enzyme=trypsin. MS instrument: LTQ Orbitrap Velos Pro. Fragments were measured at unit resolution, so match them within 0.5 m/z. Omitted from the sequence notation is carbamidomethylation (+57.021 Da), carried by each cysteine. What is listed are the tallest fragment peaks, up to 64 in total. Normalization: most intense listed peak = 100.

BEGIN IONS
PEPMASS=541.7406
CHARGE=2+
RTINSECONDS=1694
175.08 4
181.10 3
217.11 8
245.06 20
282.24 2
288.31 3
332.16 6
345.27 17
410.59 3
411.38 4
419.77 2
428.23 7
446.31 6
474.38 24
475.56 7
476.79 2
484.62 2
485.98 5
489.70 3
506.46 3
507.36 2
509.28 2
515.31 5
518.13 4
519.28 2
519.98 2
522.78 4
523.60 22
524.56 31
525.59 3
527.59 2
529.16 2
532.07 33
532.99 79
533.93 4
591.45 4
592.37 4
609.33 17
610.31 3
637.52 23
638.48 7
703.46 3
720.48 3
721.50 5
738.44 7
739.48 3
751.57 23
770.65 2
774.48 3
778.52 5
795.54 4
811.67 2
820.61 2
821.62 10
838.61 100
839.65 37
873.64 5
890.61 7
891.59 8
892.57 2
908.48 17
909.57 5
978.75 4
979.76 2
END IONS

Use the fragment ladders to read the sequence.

The neutral mass is 1081.467 Da for the 2+ precursor at m/z 541.7406.

y ladder from the C-terminus, baseline water + proton = 19.018:
y1 175.08: +156.06 = R
y2 288.31: +113.23 = L/I
y3 345.27: +56.96 = G
y4 474.38: +129.11 = E
y5 637.52: +163.14 = Y
y6 751.57: +114.05 = N
y7 838.61: +87.04 = S
What is left from the last y ion to MH+: 243.86 = perhaps D + E, or F + P, or L/I + M, or M(+15.99) + P (order unknown)

From the N-terminus, the b series, with one proton (1.007) as its origin:
b2 245.06: +244.05 = perhaps D + E, or F + P, or L/I + M, or M(+15.99) + P (order unknown)
b3 332.16: +87.10 = S
b4 446.31: +114.15 = N
b5 609.33: +163.02 = Y
b6 738.44: +129.11 = E
b7 795.54: +57.10 = G
b8 908.48: +112.94 = L/I
From the last b ion up to MH+ less water: 155.98 = R

These steps get as far as [244.05 Da]SNYEGLR, leaving the gaps open. L is written for L/I.

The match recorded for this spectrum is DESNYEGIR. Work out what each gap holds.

244.05 = DE (calculated 244.070)
The whole peptide comes to 1081.468 Da, against 1081.467 measured.

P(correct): 99%
Marked peaks: 175.08 [y1] | 217.11 [a2] | 245.06 [b2] | 288.31 [y2] | 332.16 [b3] | 345.27 [y3] | 428.23 [b4-18] | 446.31 [b4] | 474.38 [y4] | 475.56 [y4+i] | 532.99 [prec-18^2] | 591.45 [b5-18] | 592.37 [b5-17] | 609.33 [b5] | 610.31 [b5+i] | 637.52 [y5] | 638.48 [y5+i] | 720.48 [b6-18] | 738.44 [b6] | 739.48 [b6+i] | 751.57 [y6] | 795.54 [b7] | 820.61 [y7-18] | 821.62 [y7-17] | 838.61 [y7] | 839.65 [y7+i] | 890.61 [b8-18] | 891.59 [b8-17] | 892.57 [b8-17+i] | 908.48 [b8] | 909.57 [b8+i]